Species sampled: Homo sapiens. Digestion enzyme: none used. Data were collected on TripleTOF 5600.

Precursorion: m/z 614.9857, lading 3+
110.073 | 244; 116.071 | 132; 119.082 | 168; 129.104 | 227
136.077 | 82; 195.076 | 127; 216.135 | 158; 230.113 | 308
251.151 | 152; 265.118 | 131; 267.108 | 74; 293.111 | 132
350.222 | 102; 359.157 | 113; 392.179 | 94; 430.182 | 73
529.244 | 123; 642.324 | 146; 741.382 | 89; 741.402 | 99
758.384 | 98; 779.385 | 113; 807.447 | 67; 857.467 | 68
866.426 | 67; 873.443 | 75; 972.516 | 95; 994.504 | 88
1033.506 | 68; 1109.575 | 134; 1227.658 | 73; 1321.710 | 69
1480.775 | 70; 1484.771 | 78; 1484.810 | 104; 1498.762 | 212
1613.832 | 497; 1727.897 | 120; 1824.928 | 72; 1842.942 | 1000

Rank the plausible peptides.
TQEYVLHVYEHLSKP
Certainty: near certain, 99%

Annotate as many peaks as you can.
116.071 is y1, 873.443 is y7, 972.516 is y8, 1109.575 is y9, 1321.710 is y11, 1484.771 is y12, 1613.832 is y13, 230.113 is b2, 359.157 is b3, 1727.897 is b14, 1842.942 is parent, 350.222 is internal-VLH, 392.179 is internal-EYV, 529.244 is internal-HVYE, 110.073 is Imm-H, 136.077 is Imm-Y